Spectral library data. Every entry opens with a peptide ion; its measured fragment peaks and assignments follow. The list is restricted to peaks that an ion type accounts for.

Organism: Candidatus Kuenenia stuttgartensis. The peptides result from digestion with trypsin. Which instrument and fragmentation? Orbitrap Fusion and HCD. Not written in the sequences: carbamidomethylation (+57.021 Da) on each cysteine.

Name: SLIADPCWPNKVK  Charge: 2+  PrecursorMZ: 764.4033
  (129.103 68) (y1-18)
  (130.087 5) (y1-17)
  (147.114 8) (y1)
  (173.129 34) (a2)
  (201.124 49) (b2)
  (246.182 9) (y2)
  (300.157 16) (internal IAD)
  (314.209 24) (b3)
  (340.198 7) (internal PNK)
  (367.236 6) (b4-18)
  (385.247 5) (b4)
  (439.267 5) (internal PNKV)
  (500.273 5) (b5)
  (514.773 37) (y8(2+))
  (572.287 5) (y9(2+))
  (585.375 36) (y5)
  (607.806 7) (y10(2+))
  (664.348 10) (y11(2+))
  (771.455 12) (y6)
  (931.485 6) (y7)
  (1028.539 100) (y8)
  (1143.567 21) (y9)
  (1214.604 27) (y10)
  (1327.687 7) (y11)
Reliability: confident, 99%

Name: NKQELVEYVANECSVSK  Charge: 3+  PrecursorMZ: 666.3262
  (129.103 7) (y1-18)
  (136.077 57) (imm. Y)
  (147.114 4) (y1)
  (186.089 3) (internal AN)
  (226.120 3) (b2-17)
  (229.120 5) (internal VE)
  (234.146 16) (y2)
  (235.145 9) (internal YV-28)
  (243.147 5) (b2)
  (244.094 3) (internal NE)
  (263.141 4) (internal YV)
  (265.120 5) (internal EY-28)
  (293.115 5) (internal EY)
  (307.171 3) (b5(2+))
  (315.132 4) (internal ANE)
  (333.215 5) (y3)
  (371.195 4) (internal QEL)
  (374.173 3) (internal VEY-18)
  (392.184 4) (internal VEY)
  (404.126 3) (internal NEC)
  (420.248 11) (y4)
  (421.227 8) (b7(2+))
  (483.223 3) (b4-17)
  (500.250 10) (b4)
  (502.759 6) (b8(2+))
  (580.280 22) (y5)
  (595.324 3) (b5-18)
  (596.307 6) (b5-17)
  (613.334 22) (b5)
  (691.312 6) (y6-18)
  (694.393 3) (b6-18)
  (695.375 4) (b6-17)
  (709.323 17) (y6)
  (712.403 21) (b6)
  (806.340 7) (y7-17)
  (823.367 55) (y7)
  (823.431 5) (b7-18)
  (824.422 4) (b7-17)
  (841.447 53) (b7)
  (876.395 4) (y8-18)
  (877.377 14) (y8-17)
  (894.404 100) (y8)
  (976.448 4) (y9-17)
  (976.516 3) (a8)
  (986.500 5) (b8-18)
  (987.485 4) (b8-17)
  (993.473 25) (y9)
  (1004.511 38) (b8)
  (1103.580 5) (b9)
  (1156.538 13) (y10)
  (1285.581 6) (y11)
Reliability: confident, 99%

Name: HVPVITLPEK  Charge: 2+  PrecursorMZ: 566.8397
  (129.103 1) (y1-18)
  (130.087 1) (y1-17)
  (147.114 3) (y1)
  (169.135 4) (internal VP-28)
  (197.130 7) (internal VP)
  (199.109 1) (internal PE-28)
  (209.141 100) (a2)
  (227.104 4) (internal PE)
  (237.136 74) (b2)
  (276.157 1) (y2)
  (310.215 10) (internal PVI)
  (355.200 2) (y3-18)
  (373.210 33) (y3)
  (411.263 16) (internal PVIT)
  (448.779 3) (y8(2+))
  (486.295 6) (y4)
  (524.348 11) (internal PVITL)
  (587.344 8) (y5)
  (629.381 1) (b6-18)
  (700.429 6) (y6)
  (742.466 1) (b7-18)
  (760.477 2) (b7)
  (799.498 2) (y7)
  (878.541 1) (y8-18)
  (896.551 90) (y8)
  (995.619 3) (y9)
Reliability: confident, 99%